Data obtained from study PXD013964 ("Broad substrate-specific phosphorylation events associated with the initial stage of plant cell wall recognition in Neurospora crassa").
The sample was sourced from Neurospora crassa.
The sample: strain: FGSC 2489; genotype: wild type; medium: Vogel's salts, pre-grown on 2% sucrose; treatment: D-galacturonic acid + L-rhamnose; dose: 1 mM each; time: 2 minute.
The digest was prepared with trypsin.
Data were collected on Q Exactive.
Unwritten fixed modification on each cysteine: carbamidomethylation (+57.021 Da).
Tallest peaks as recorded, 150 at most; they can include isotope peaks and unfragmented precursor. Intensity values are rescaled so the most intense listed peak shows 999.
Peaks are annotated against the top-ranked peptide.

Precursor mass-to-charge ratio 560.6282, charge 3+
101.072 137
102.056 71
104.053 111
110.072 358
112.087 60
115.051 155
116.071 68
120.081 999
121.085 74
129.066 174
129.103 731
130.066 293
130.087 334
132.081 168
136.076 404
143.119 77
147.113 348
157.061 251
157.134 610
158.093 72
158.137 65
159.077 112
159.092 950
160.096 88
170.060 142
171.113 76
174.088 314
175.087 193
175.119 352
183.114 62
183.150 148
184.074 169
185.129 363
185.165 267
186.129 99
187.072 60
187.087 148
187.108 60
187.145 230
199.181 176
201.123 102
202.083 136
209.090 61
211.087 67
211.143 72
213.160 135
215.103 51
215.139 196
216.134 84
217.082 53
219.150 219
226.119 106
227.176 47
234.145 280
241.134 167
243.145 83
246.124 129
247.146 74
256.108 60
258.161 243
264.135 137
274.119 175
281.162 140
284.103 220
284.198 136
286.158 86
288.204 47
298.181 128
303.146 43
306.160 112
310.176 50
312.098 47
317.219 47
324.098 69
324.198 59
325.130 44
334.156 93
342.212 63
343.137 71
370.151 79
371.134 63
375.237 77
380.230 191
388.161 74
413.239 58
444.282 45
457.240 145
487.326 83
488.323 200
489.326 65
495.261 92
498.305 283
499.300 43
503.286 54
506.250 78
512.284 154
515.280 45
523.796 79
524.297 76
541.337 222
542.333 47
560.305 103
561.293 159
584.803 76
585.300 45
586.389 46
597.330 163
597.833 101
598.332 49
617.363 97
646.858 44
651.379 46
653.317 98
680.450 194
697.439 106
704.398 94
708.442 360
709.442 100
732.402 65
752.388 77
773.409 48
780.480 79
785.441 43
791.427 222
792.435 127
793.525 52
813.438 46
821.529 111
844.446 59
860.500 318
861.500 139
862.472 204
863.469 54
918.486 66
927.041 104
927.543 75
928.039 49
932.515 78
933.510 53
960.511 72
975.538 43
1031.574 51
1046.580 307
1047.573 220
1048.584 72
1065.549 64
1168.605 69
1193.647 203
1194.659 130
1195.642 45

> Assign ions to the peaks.
112.09 [immonium R-NH3], 120.08 [immonium F], 121.09 [immonium F iso1], 129.10 [y1-H2O], 130.09 [y1-NH3], 136.08 [immonium Y], 147.11 [y1], 159.09 [immonium W], 160.10 [immonium W iso1], 174.09 [a2], 184.07 [b2-H2O], 202.08 [b2], 216.13 [y2-H2O], 234.15 [y2], 370.15 [b3-H2O], 371.13 [b3-NH3], 388.16 [b3], 444.28 [y4], 506.25 [WYR internal], 515.28 [y8-NH3++], 523.80 [y8++], 524.30 [y8++ iso1], 541.34 [y5], 597.33 [y9++], 597.83 [y9++ iso1], 598.33 [y9++ iso2], 646.86 [y10++], 653.32 [FWYR internal], 697.44 [y6], 860.50 [y7], 861.50 [y7 iso1], 1046.58 [y8], 1193.65 [y9], 1194.66 [y9 iso1]

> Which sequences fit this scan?
NSWVFWYRPPISK
Est. probability: 0.99
Alternative assignments: n/a

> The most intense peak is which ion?
mz=120.081; ion=immonium F; description=the immonium ion of phenylalanine

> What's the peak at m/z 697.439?
The peak at m/z 697.439 is y6: the last 6 residues (RPPISK), charge 1+.

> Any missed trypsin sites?
Zero.